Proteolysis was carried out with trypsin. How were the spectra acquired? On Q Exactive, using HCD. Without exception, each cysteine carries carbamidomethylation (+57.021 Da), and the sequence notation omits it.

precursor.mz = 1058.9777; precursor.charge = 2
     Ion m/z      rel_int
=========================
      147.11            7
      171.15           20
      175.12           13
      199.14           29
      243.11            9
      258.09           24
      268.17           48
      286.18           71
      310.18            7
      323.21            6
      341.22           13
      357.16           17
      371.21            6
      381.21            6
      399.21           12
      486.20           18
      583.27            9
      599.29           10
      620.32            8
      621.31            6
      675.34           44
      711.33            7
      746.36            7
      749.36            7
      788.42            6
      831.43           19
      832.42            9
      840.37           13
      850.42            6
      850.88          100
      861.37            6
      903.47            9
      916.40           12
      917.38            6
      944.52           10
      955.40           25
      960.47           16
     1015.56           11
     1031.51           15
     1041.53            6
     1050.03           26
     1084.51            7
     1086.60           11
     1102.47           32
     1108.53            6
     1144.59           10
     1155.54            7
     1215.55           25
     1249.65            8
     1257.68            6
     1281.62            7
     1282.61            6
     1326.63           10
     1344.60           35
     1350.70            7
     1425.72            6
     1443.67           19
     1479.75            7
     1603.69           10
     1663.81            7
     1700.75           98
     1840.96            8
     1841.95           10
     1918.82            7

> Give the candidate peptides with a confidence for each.
VVSMPCVELFDEQSDAYK
Probability correct: 99%

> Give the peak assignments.
147.11: y1, 171.15: a2, 199.14: b2, 258.09: internal PC, 268.17: b3-H2O, 286.18: b3, 310.18: y2, 357.16: internal PCV, 381.21: y3, 399.21: b4-H2O, 486.20: internal PCVE, 583.27: y5, 599.29: internal PCVEL, 711.33: y6, 746.36: internal PCVELF, 840.37: y7, 850.88: y14^2+, 916.40: y15^2+, 955.40: y8, 1102.47: y9, 1215.55: y10, 1344.60: y11, 1443.67: y12, 1603.69: y13, 1700.75: y14, 1918.82: y16

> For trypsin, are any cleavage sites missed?
Missed cleavages: none.

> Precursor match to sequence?
Calc. m/z 1058.9819, error -4.0 ppm.